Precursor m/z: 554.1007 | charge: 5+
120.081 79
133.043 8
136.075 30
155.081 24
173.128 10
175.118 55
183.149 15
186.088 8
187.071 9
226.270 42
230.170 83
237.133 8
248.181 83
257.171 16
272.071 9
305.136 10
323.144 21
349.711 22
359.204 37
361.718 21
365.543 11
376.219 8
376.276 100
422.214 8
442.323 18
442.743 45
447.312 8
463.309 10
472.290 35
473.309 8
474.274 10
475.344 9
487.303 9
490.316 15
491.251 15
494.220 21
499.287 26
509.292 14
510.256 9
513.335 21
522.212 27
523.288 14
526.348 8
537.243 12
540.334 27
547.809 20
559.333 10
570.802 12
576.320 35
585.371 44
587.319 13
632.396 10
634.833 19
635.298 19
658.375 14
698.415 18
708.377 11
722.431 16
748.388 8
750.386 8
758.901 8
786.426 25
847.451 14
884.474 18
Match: (+229.16)-GQHVTGSPFQFTVGPLGEGGAHK(+229.16) - 0.99
Modifications: a TMT 6/10/11-plex tag on the N-terminus and a TMT 6/10/11-plex tag on K23; Chemical formula: C119[13C]8H194N32[15N]2O35; Monoisotopic mass: 2765.4655 Da; Protein match: Filamin-B (FLNB, O75369); Residues: 2173-2195; Species: Homo sapiens; Neutral mass: 2765.467 Da; Order taken from the database: G1-F9, F11-V13, G17-E18, G19-A21
Marked peaks:
mz,ion
120.08,imm. F
186.09,internal-GGA
230.17,whole tag
257.17,y2 2+
323.14,internal-GGAH
349.71,y5 2+
365.54,y9 3+
376.28,y1
442.74,y7 2+
499.29,y8 2+
513.34,y2
547.81,y9 2+
570.80,b9 2+
576.32,y10 2+
634.83,b10 2+
698.42,y5
884.47,y7

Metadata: Species sampled: Homo sapiens. Sample details: strain: SaOS-2; material: osteosarcoma cells; tmt mix: MST4 overexpression and empty vector control, three replicates each. The proteins had been digested by trypsin. Fragmentation was carried out by HCD, with Orbitrap Fusion as the instrument.